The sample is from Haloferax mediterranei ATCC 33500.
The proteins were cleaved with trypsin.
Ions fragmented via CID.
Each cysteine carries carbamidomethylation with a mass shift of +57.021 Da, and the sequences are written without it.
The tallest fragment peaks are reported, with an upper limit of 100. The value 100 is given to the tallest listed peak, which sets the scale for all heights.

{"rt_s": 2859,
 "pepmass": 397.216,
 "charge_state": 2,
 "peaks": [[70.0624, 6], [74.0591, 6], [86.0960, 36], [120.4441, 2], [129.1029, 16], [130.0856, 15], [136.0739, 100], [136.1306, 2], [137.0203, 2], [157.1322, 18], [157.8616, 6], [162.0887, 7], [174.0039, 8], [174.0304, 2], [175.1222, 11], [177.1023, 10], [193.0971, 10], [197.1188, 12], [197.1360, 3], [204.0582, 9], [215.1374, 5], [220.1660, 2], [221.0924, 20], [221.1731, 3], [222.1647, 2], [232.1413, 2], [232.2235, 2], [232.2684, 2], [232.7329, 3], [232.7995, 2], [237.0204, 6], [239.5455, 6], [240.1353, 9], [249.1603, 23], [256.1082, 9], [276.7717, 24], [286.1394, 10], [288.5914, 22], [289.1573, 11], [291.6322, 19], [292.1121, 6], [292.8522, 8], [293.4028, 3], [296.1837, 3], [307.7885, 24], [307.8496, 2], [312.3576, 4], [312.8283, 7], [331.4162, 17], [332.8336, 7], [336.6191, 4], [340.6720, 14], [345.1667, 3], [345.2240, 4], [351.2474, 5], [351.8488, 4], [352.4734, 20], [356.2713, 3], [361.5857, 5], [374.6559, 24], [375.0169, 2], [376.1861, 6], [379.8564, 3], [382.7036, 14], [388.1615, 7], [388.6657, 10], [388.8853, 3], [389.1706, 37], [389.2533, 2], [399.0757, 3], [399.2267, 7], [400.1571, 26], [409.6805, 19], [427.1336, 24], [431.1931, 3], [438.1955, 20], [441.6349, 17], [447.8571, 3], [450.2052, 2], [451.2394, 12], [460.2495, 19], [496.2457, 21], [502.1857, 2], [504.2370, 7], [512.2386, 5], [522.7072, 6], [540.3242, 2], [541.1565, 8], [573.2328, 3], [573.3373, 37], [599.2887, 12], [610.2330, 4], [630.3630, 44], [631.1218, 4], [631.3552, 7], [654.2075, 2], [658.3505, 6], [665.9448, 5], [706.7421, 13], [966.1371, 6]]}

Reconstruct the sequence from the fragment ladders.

Precursor m/z = 397.216, charge = 2+, neutral mass = 792.417 Da.

y ladder from the C-terminus, baseline water + proton = 19.018:
y1 175.1222: +156.1044 = R
y2 232.1413: +57.0191 = G
y3 345.2240: +113.0827 = L/I
y4 460.2495: +115.0255 = D
y5 573.3373: +113.0878 = L/I
y6 630.3630: +57.0257 = G
Subtracting the last y ion from MH+: 163.06 = Y

The peptide that matches is YGLDLGR, with a calculated mass of 792.413 Da. The mass differences alone cannot distinguish L from I.

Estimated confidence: confident
Assignments:
imm L/I 86.0960
imm Y 136.0739
y1 175.1222
a2 193.0971
b2 221.0924
y2 232.1413
int. GLD 286.1394
y3 345.2240
int. GLDL 399.2267
b4-H2O 431.1931
y4 460.2495
y5 573.3373
y6 630.3630